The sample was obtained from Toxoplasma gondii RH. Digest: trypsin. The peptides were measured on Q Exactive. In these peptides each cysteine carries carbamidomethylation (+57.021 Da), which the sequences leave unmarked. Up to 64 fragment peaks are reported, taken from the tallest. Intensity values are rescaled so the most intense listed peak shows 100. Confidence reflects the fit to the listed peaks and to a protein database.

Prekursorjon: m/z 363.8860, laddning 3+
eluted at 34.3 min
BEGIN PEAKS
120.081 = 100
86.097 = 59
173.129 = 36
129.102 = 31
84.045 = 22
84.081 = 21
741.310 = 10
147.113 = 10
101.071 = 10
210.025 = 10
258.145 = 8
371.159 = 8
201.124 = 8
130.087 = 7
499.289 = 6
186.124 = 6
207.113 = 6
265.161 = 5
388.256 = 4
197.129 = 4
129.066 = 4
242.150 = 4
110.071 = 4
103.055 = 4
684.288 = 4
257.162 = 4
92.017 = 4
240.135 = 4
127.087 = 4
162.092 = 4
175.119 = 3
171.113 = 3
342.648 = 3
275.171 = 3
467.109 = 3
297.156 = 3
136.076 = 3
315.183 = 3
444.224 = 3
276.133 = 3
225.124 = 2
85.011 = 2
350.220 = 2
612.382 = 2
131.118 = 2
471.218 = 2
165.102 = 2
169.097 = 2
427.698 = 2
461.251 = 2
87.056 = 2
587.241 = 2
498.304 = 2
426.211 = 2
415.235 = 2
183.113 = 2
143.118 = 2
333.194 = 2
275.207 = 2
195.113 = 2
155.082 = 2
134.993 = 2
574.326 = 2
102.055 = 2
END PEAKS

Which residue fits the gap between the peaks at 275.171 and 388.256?
Gap 113.085: leucine or isoleucine (L/I), residue mass 113.084.

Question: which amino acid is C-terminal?
K, lysine.

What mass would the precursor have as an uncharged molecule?
Neutral mass: 1088.636 Da; formula: (m/z − 1.00728) × 3.

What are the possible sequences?
GKFQLQIQK (99%)

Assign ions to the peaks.
Imm-Q-NH3 (84.045), Imm-K-NH3 (84.081), Imm-L/I (86.097), Imm-Q (101.071), Imm-F (120.081), y1-H2O (129.102), y1-NH3 (130.087), y1 (147.113), b2-NH3 (169.097), b2 (186.124), internal-QL (242.150), y2-H2O (257.162), y2-NH3 (258.145), y2 (275.171), internal-FQ (276.133), b3-H2O (315.183), b3 (333.194), y3 (388.256), b4-NH3 (444.224), b4 (461.251), y4-H2O (498.304), y4-NH3 (499.289)

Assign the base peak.
At m/z 120.081 the ion is Imm-F, which denotes the immonium ion of phenylalanine.

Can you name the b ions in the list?
b2, b3 and b4.